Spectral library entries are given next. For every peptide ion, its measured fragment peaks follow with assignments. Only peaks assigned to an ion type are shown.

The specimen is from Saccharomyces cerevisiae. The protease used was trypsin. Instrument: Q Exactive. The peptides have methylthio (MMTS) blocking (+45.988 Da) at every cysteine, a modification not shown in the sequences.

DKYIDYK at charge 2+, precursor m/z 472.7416
84.081 63 K-NH3 immonium
86.097 68 L/I immonium
88.040 12 a(1)
129.102 100 y(1)-H2O
130.086 15 y(1)-NH3
136.076 19 Y immonium
147.113 27 y(1)
226.118 16 b(2)-H2O
244.128 8 b(2)
310.175 36 y(2)
392.182 4 int(YID)
425.203 10 y(3)
538.290 4 y(4)
701.346 15 y(5)
Match confidence: high, 98%